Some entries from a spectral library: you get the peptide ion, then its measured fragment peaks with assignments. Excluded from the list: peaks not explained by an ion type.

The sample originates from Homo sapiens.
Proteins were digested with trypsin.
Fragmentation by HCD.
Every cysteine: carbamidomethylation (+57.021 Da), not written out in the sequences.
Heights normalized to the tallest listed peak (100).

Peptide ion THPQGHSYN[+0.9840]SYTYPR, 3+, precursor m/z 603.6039
<110.072, 22> immonium H
<136.076, 11> immonium Y
<167.093, 30> internal GH-CO
<195.088, 53> internal GH
<211.119, 17> a2
<221.103, 8> b2-H2O
<226.118, 15> internal PQ
<239.113, 100> b2
<255.145, 8> y2-NH3
<272.171, 11> y2
<283.140, 8> internal PQG
<420.200, 8> internal HPQG
<435.235, 8> y3
<507.232, 9> internal PQGHS
<536.281, 18> y4
<673.295, 9> y11^2+
<699.349, 14> y5
<728.814, 9> y12-NH3^2+
<776.844, 18> y13-H2O^2+
<785.850, 78> y13^2+
<786.356, 94> y13^2+ M+1
<901.403, 21> y7
<1064.469, 13> y8
<1151.496, 19> y9
<1345.581, 18> y11
Reliability: 0.99

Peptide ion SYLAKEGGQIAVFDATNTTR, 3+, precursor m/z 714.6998
<120.081, 40> immonium F
<136.076, 46> immonium Y
<175.120, 15> y1
<223.108, 100> a2
<251.103, 47> b2
<263.103, 8> internal FD
<276.167, 9> y2
<364.188, 17> b3
<377.216, 11> y3
<435.225, 7> b4
<491.260, 23> y4
<592.306, 34> y5
<646.322, 7> y6-NH3
<663.343, 64> y6
<761.342, 9> y7-NH3
<778.371, 55> y7
<925.440, 40> y8
<934.465, 38> b9
<1024.506, 19> y9
<1095.548, 8> y10
<1118.586, 8> b11
Reliability: 0.99